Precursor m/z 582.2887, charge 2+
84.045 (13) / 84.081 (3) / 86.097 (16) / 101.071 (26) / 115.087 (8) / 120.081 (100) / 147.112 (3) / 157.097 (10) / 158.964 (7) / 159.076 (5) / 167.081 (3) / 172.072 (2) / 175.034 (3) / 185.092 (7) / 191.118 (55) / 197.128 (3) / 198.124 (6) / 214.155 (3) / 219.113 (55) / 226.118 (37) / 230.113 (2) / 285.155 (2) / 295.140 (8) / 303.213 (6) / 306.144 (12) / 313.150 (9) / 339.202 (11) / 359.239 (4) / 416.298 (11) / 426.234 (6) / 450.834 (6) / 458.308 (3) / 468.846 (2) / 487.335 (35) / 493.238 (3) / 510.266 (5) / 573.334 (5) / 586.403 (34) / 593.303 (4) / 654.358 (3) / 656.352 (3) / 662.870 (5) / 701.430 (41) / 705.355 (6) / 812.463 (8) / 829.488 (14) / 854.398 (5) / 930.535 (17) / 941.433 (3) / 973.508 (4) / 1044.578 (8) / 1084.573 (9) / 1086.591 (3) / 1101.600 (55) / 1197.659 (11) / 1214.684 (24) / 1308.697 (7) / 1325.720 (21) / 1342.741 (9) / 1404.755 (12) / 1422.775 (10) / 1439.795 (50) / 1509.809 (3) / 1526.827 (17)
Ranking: none found

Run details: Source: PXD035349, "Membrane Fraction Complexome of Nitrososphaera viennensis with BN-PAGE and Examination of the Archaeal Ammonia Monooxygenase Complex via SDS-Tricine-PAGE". The sample analysed here came from Nitrososphaera viennensis EN76. Sample conditions: strain: EN76; material: membrane fraction; medium: freshwater medium with ammonium chloride and pyruvate; setting: continuous bioreactor culture; extract: n-dodecyl-beta-D-maltoside solubilised membrane proteins, gel bands. Proteolytic enzyme: trypsin. The instrument was Q Exactive HF. Note that fragments of known charge are reported as if singly charged.